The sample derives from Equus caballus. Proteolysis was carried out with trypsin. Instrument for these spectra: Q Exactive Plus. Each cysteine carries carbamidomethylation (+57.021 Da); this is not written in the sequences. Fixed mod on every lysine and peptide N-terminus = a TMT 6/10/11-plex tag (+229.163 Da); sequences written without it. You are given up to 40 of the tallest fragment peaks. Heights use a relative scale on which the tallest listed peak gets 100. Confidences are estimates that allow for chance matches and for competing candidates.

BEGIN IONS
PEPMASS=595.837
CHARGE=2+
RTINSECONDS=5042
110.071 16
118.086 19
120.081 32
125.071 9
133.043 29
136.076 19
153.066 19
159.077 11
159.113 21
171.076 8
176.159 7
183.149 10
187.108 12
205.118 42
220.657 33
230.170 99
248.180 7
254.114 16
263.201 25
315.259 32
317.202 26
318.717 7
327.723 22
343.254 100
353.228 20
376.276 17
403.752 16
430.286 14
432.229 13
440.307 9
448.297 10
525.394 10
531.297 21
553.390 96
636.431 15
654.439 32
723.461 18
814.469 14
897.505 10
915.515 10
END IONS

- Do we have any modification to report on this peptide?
  No modifications to list.

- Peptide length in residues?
  9 residues long.

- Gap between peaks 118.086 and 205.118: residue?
  The residue mass of serine (S) is 87.032, which matches the gap of 87.032.

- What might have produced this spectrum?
  IPITCTASV, probability 99%

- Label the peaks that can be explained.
  118.086 y1+ +V, 205.118 y2+ +S, 343.254 b1+ +I, 440.307 b2+ +P, 553.390 b3+ +I, 654.439 b4+ +T, 814.469 b5+ +C, 915.515 b6+ +T, 187.108 y2-H2O+, 636.431 b4-H2O+, 897.505 b6-H2O+, 315.259 a1+, 525.394 a3+, 159.077 internal-AS, 133.043 immonium C(cam), 230.170 whole tag